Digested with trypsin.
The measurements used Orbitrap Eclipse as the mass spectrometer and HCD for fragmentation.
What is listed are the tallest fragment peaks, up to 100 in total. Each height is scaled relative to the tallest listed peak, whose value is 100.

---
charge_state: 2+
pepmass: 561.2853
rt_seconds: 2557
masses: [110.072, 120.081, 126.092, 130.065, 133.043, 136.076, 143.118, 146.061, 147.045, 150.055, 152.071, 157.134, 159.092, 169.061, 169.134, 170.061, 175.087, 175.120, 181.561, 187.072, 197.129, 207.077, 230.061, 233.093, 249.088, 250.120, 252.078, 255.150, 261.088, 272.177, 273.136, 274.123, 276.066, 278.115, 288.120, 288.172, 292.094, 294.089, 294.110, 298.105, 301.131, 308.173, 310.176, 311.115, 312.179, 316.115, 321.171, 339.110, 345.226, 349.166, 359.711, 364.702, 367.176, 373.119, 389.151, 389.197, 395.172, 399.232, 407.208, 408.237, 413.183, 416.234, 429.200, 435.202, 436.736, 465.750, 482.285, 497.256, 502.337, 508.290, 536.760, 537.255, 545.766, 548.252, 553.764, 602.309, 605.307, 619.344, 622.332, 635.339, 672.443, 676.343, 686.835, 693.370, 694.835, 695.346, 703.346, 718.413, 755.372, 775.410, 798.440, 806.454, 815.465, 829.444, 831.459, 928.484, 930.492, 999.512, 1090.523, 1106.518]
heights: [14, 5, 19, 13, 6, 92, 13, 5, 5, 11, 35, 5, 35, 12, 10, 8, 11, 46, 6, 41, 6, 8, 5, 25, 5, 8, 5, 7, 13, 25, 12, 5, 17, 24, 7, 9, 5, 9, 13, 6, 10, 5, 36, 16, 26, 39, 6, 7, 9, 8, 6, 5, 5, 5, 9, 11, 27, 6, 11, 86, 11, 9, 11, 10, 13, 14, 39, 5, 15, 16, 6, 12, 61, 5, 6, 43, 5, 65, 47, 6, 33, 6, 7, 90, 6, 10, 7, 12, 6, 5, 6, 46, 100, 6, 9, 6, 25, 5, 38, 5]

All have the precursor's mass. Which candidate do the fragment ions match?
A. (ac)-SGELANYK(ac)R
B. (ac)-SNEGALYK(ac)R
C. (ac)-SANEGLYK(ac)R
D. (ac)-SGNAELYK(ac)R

A
Number of matched b and y ions: 9 for A, 3 for B, 3 for C and 4 for D.

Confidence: secure, 99%
Peak annotations:
y1: 175.120
y2: 345.226
y3: 508.290
y4: 622.332
y5: 693.370
y6: 806.454
b2: 187.072
b3: 316.115
b4: 429.200
y4-NH3: 605.307
y5-NH3: 676.343
b2-H2O: 169.061
b3-H2O: 298.105
a3: 288.120
Imm-K(ac)-NH3: 126.092
Imm-Y: 136.076
Imm-K(ac): 143.118